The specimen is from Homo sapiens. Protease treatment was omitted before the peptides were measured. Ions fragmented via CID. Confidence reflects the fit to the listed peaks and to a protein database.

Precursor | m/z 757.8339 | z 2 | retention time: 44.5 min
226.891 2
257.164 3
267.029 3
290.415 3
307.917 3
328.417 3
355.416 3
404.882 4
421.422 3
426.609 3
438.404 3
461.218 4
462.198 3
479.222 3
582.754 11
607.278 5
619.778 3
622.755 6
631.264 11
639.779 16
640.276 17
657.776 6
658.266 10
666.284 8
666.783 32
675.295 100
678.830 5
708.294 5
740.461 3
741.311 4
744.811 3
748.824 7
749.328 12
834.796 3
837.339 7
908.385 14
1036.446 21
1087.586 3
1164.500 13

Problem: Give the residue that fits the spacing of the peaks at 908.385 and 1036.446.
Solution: Here the gap is 128.061, a match for glutamine (Q) with its residue mass of 128.059.

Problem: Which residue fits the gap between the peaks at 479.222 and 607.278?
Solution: Gap: 128.056 | Match: glutamine (Q) | Residue mass: 128.059

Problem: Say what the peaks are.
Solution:
y4	479.222
y5 +Q	607.278
b7	708.294
b8 +E	837.339
b9 +A	908.385
b10 +Q	1036.446
b11 +Q	1164.500
b11 2+	582.754
b12 2+ +N	639.779
b13 2+ +A	675.295
y4-NH3	462.198
b12-NH3 2+	631.264
b13-H2O 2+	666.284
b13-NH3 2+	666.783
prec-H2O 2+	748.824
prec-NH3 2+	749.328
b12 2+ isotope	640.276

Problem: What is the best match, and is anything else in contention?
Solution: ANAAQHDEAQQNAF
Assignment confidence: 0.99
Not ruled out: n/a